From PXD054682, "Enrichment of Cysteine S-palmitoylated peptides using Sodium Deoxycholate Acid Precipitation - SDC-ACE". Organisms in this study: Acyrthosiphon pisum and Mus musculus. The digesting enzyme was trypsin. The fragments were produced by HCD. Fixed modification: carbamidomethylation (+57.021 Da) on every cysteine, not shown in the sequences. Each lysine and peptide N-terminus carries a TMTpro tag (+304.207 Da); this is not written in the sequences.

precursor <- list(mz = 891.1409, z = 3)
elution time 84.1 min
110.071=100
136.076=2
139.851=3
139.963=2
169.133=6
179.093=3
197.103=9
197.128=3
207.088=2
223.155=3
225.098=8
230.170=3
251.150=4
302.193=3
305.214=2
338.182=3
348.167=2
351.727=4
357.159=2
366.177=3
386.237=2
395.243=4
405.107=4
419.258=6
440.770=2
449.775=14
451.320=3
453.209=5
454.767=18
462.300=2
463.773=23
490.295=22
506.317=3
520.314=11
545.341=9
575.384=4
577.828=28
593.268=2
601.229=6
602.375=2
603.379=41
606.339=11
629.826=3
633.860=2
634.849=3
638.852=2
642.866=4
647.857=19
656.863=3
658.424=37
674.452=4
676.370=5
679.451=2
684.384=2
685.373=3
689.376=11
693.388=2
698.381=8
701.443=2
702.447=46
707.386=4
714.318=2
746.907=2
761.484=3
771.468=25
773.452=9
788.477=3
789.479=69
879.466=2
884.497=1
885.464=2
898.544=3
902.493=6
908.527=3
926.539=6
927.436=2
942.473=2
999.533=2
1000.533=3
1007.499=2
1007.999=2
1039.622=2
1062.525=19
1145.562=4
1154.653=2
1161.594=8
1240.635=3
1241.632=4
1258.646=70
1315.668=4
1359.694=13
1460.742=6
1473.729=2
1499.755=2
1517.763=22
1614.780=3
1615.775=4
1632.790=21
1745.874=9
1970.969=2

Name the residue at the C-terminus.
Leucine or isoleucine, written L/I.

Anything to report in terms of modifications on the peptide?
No, there is none to report.

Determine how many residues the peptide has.
Length: 22 residues.

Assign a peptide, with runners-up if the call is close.
NALVSHLDGTTPVCEDIGRSLL (confidence 99%)

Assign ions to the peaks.
y_5 545.341, y_6 658.424, y_7 773.452, y_8 902.493, y_9 1062.525, y_10 1161.594, y_11 1258.646, y_11²⁺ 629.826, y_12 1359.694, y_13 1460.742, y_14 1517.763, y_15 1632.790, y_16 1745.874, b_1 419.258, b_2 490.295, b_3 603.379, b_4 702.447, b_5 789.479, b_6 926.539, b_6²⁺ 463.773, b_7 1039.622, b_7²⁺ 520.314, b_8 1154.653, b_8²⁺ 577.828, b_9²⁺ 606.339, b_10²⁺ 656.863, b_11²⁺ 707.386, b_14²⁺ 885.464, b_16²⁺ 1007.499, y_11-H2O 1240.635, y_14-H2O 1499.755, y_15-H2O 1614.780, y_15-NH3 1615.775, b_5-H2O 771.468, b_6-H2O 908.527, b_6-H2O²⁺ 454.767, b_10-H2O²⁺ 647.857, b_11-H2O²⁺ 698.381, b_12-H2O²⁺ 746.907, a_2 462.300, a_3 575.384, a_4 674.452, a_5 761.484, a_6 898.544, int(PV-CO) 169.133, int(SH-CO) 197.103, int(PV) 197.128, int(SH-H2O) 207.088, int(HL-CO) 223.155, int(SH) 225.098, int(HL) 251.150, int(SHL) 338.182, int(PVC) 357.159, int(HLD) 366.177, int(CED) 405.107, int(SHLD) 453.209, int(PVCED) 601.229, imm(H) 110.071, intact tag 305.214, b_16²⁺+i 1007.999, y_11-H2O+i 1241.632

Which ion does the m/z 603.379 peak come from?
m/z 603.379 represents b_3, namely the first 3 residues (NAL), charge 1+.

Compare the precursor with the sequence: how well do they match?
Theory gives m/z 891.1397; the error is then +1.4 ppm.